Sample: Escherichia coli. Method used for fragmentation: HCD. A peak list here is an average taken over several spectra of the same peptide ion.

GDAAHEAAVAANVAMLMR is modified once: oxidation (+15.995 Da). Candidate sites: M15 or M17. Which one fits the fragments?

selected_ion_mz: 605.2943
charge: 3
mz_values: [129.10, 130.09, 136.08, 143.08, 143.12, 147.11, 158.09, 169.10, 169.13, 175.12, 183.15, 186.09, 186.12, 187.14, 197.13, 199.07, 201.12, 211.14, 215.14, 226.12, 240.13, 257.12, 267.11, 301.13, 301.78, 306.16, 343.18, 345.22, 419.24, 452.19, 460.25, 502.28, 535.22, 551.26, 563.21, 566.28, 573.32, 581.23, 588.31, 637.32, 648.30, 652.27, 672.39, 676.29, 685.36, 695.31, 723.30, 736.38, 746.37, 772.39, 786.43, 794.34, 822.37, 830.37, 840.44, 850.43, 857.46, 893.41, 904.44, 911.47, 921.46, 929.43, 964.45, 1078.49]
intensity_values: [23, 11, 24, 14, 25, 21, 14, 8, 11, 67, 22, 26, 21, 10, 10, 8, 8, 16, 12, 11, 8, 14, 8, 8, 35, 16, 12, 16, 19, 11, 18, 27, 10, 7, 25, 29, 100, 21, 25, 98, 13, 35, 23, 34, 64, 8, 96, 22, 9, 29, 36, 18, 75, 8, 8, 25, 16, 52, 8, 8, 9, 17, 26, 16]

With the modification at M15, the peptide reads GDAAHEAAVAANVAM(ox)LMR. Supporting ion data: y2+ at 306.16 and y3+ at 419.24. Fit: M15, not M17.

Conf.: 0.98
Ion assignments:
143.08	int AA
158.09	y1-NH3+
175.12	y1+
186.09	int AN
257.12	int AAN
267.11	int HE
306.16	y2+
419.24	y3+
452.19	b5+
502.28	y4-CH4SO+
566.28	y4+
573.32	y5-CH4SO+
581.23	b6+
637.32	y5+
652.27	b7+
672.39	y6-CH4SO+
695.31	a8+
723.30	b8+
736.38	y6+
786.43	y7-CH4SO+
822.37	b9+
850.43	y7+
857.46	y8-CH4SO+
893.41	b10+
904.44	y8-NH3+
921.46	y8+
964.45	b11+
1078.49	b12+